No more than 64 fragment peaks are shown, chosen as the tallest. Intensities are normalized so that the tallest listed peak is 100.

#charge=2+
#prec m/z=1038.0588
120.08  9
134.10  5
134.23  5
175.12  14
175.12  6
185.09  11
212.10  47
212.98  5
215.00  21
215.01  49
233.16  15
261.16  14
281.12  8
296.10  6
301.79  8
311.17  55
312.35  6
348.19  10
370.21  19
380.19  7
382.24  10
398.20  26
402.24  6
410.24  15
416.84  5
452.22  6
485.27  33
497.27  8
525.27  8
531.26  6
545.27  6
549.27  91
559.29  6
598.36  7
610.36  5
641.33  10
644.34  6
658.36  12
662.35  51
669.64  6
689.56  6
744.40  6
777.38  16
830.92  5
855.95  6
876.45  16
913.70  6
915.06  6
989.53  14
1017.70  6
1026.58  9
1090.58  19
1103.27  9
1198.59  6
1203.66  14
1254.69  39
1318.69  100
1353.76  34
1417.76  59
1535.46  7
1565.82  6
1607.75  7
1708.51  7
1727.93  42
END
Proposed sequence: IFSPNVVN[+0.9840]LTLVDLPGM[+15.9949]TK
Match probability: 0.95
Elemental formula: C94H155N21O29S
Explained intensity: 74%
Cleavages seen: 13 of 18
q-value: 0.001
Protein's organism: Homo sapiens
Observed mass: 2074.103 Da
Stretches of unproven order: I1-F2, P4-N5, G16-K19
Fragment matches:
- imm. F, 120.08
- internal SP, 185.09
- internal PN, 212.10
- a2, 233.16
- b2, 261.16
- internal PNV, 311.17
- b3, 348.19
- internal SPNV, 398.20
- internal PNVV, 410.24
- y4, 452.22
- y5-CH4SO, 485.27
- internal PNVVN[+0.9840], 525.27
- y5-H2O, 531.26
- y5, 549.27
- b5, 559.29
- y6-CH4SO, 598.36
- b6-NH3, 641.33
- y6-H2O, 644.34
- b6, 658.36
- y6, 662.35
- y7, 777.38
- y16-NH3^2+, 855.95
- y8, 876.45
- y9, 989.53
- y10-CH4SO, 1026.58
- y10, 1090.58
- y11, 1203.66
- y12-CH4SO, 1254.69
- y12, 1318.69
- y13-CH4SO, 1353.76
- y13, 1417.76
- y16, 1727.93

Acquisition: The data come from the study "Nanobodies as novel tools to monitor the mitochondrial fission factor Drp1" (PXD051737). Material from Homo sapiens was analysed. Sample conditions: strain: HEK293; material: cell lysate pull-down (bound fraction); extract: nanotrap immunoprecipitation. Protease: trypsin. Spectra were acquired on Q Exactive HF. Fragment m/z values are singly charged equivalents where a charge could be assigned, and as recorded otherwise.